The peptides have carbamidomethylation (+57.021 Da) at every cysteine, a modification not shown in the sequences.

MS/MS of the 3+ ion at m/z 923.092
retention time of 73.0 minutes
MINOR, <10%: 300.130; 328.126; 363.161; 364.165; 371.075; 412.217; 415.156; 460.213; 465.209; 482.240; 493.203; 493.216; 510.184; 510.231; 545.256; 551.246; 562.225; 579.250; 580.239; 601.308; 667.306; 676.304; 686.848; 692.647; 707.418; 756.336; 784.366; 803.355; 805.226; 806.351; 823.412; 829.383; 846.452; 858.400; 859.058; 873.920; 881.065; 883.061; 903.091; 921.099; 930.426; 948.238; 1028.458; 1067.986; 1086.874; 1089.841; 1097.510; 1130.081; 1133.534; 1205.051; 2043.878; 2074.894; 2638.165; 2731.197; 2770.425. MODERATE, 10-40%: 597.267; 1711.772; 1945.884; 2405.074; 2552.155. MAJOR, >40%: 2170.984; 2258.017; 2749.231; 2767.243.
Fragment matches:
363.161 b3
482.240 a4
493.203 b4-NH3
510.231 b4
579.250 b5-H2O
580.239 b5-NH3
597.267 b5
667.306 y5
676.304 b6-H2O
784.366 y13²⁺
823.412 y6
1028.458 y18-H2O²⁺
1711.772 y15
1945.884 y17
2170.984 y19
2258.017 y20
2405.074 y21
2552.155 y22
2767.243 precursor
Leading candidate: QSFFSPQSFGSGELVCGERPM(ox)FEK
Assignment confidence: 90%
Chemical formula: C122H179N31O39S2 | Monoisotopic mass: 2766.2418 Da | Precursor neutral mass: 2766.254 Da | Order taken from the database: Q1-S2, P6-Q7, S8-F9, G10-S11, G12-E18, P20-K24

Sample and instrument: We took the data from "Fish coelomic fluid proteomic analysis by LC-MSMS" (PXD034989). Protein digestion was performed with trypsin. Mass spectrometer: timsTOF Pro.